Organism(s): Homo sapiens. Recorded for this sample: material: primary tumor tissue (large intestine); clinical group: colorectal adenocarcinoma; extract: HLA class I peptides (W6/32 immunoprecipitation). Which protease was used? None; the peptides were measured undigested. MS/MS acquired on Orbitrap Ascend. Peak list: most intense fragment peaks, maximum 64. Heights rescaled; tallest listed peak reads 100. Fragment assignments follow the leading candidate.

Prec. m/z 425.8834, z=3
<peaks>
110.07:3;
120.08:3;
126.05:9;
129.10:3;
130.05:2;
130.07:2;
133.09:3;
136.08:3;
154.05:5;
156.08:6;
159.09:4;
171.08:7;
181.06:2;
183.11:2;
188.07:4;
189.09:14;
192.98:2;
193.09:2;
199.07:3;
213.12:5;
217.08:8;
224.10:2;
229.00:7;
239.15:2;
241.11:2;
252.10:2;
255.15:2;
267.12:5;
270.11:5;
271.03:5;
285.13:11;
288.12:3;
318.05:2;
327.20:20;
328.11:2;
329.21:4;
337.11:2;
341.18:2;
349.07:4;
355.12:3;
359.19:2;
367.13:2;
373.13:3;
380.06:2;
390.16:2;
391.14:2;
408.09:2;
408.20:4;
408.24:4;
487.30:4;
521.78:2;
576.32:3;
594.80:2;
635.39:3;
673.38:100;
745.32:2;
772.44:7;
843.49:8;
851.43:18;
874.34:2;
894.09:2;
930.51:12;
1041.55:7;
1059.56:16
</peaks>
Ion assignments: y4 at 576.32, y5 +P at 673.38, y6 +V at 772.44, y7 +A at 843.49, y8 +S at 930.51, y9 +E at 1059.56, y10²⁺ +E at 594.80, b2 +SE at 217.08, y9-H2O at 1041.55, y9-NH3²⁺ at 521.78, b2-H2O at 199.07, b3-H2O at 328.11, a2 at 189.09, internal ESA-H2O at 270.11, internal ESA at 288.12, imm W at 159.09
Candidate peptides: {"SEESAVPKRSW": "very high"}
Precursor mass error: +2.2 ppm
Explained intensity: 51%
Backbone bonds with an ion: 7 of 10
From protein: Migration and invasion-inhibitory protein (MIIP, Q5JXC2)
Protein positions: 160-170
Species: Homo sapiens
Order not shown by the fragments: K8-W11